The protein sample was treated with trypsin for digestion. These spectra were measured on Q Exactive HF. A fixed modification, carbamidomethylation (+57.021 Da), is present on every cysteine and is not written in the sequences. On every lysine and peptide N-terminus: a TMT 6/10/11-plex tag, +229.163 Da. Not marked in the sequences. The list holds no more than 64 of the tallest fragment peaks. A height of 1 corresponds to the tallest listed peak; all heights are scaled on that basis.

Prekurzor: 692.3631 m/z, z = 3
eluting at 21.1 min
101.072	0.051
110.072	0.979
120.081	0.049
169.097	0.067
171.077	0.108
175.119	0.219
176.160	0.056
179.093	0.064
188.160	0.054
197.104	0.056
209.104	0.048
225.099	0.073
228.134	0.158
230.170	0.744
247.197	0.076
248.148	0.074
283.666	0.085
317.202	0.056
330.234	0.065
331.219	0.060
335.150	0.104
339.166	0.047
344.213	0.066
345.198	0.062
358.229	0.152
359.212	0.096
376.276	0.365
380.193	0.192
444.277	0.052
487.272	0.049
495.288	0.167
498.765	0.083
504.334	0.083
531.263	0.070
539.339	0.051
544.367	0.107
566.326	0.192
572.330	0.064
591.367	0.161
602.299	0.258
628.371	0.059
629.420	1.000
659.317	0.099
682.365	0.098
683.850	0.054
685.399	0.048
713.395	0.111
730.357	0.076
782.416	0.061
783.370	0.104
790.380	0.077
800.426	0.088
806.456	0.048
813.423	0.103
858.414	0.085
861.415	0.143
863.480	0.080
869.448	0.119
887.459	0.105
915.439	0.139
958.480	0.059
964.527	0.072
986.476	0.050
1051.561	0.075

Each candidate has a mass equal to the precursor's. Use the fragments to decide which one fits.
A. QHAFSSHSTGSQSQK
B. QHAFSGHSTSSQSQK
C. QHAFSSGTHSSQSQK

Option A.

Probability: 0.99
Peak assignments: 376.28 y1, 504.33 y2, 591.37 y3, 806.46 y5, 863.48 y6, 964.53 y7, 1051.56 y8, 358.23 b1, 495.29 b2, 248.15 b2²⁺, 566.33 b3, 283.67 b3²⁺, 713.40 b4, 800.43 b5, 887.46 b6, 782.42 b5-H2O, 869.45 b6-H2O, 330.23 a1, 685.40 a4, 101.07 imm. Q, 110.07 imm. H, 120.08 imm. F, 230.17 tag ion